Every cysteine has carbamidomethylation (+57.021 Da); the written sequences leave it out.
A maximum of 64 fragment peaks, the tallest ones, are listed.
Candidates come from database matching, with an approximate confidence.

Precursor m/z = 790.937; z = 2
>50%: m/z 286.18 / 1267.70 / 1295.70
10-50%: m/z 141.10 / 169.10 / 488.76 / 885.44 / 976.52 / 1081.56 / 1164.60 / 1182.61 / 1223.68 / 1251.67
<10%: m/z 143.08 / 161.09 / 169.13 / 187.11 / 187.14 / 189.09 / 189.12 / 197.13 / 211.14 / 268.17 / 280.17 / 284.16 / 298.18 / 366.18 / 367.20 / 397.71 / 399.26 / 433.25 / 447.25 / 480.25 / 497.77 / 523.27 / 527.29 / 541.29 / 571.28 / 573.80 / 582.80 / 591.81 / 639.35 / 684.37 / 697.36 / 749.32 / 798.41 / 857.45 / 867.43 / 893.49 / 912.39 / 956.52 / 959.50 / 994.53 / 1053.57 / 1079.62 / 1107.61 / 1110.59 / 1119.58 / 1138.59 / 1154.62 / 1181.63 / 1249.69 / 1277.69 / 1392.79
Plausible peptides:
1. STPERLNSPVTIPAV | 99%
Mods: none
Calculated mass: 1579.8570 Da
Explained intensity: 79%
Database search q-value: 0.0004
From protein: Prostaglandin E2 receptor EP4 subtype (Ptger4, P32240)
Precursor neutral mass: 1579.859 Da
Stretches of unproven order: S1-T2, P3-R5, P9-V10, A14-V15
Peak identities: 189.12 is y2, 286.18 is y3, 399.26 is y4, 1392.79 is y13, 189.09 is b2, 571.28 is b5, 684.37 is b6, 798.41 is b7, 885.44 is b8, 1081.56 is b10, 541.29 is b10^2, 1182.61 is b11, 591.81 is b11^2, 1295.70 is b12, 268.17 is y3-H2O, 867.43 is b8-H2O, 1164.60 is b11-H2O, 582.80 is b11-H2O^2, 1277.69 is b12-H2O, 639.35 is b12-H2O^2, 161.09 is a2, 857.45 is a8, 1053.57 is a10, 1154.62 is a11, 1267.70 is a12, 141.10 is int. PA-CO, 169.10 is int. PA, 169.13 is int. PV-CO, 197.13 is int. PV, 211.14 is int. IP, 280.17 is int. PVT-H2O, 284.16 is int. SPV, 298.18 is int. PVT, 697.36 is int. PERLNS

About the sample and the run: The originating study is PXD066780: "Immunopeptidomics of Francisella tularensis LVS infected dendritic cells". The study identifies MHC class II peptides from Francisella tularensis presented by mouse bone marrow-derived dendritic cells infected with the LVS strain or its dsbA deletion mutant, with lipopolysaccharide-stimulated uninfected cells as controls. It also compares the proteomes of in vitro cultured LVS and LVS dsbA mutant bacteria by label-free quantitation. The peptides under study were measured in the absence of a protease digestion step. The spectra were recorded on Q Exactive.